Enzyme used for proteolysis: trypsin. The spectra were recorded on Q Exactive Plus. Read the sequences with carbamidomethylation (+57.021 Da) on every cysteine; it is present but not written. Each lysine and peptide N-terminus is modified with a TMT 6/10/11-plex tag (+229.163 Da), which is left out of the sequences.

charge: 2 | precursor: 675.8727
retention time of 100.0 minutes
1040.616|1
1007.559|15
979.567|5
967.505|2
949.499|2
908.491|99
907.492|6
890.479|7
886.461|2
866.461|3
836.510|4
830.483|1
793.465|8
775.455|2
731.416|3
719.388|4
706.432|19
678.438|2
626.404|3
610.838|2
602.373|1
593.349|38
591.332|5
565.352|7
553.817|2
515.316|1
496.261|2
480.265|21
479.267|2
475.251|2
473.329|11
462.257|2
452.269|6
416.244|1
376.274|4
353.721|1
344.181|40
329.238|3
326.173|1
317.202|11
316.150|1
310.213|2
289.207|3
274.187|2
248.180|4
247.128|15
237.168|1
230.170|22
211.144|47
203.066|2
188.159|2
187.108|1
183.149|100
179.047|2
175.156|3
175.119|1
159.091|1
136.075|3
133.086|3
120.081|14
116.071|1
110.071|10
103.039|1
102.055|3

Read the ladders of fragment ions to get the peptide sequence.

Charge 2+ and m/z 675.8727 put the neutral mass of the precursor at 1349.731 Da.

With a proton (1.007) as the starting point, the b ladder from the N-terminus reads:
b1 317.202: +316.195 = S with the terminal +229.16
b2 480.265: +163.063 = Y
b3 593.349: +113.084 = L/I
b4 706.432: +113.083 = L/I
b5 793.465: +87.033 = S
b6 908.491: +115.026 = D
b7 1007.559: +99.068 = V
From the last b ion to the whole peptide (MH+, less water): 325.17 = unidentified residues

The steps fix SYLLSDV<325.17>, where a mass stands for residues that they leave open. I and L are not distinguished.

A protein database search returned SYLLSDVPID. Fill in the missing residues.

- PID: calculated 325.164, observed 325.17
Total: 1349.728 Da calculated, 1349.731 Da from the precursor.

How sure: very high, 99%
Peak assignments:
183.149 internal-PI-CO
908.491 b6
211.144 internal-PI
344.181 y3
593.349 b3
230.170 cleaved tag
480.265 b2
706.432 b4
247.128 y2
1007.559 b7
317.202 b1
793.465 b5
890.479 b6-H2O
565.352 a3
452.269 a2
979.567 a7
289.207 a1
136.075 Y immonium
462.257 b2-H2O
678.438 a4
203.066 internal-SD
775.455 b5-H2O
310.213 internal-VPI
326.173 y3-H2O
316.150 internal-LSD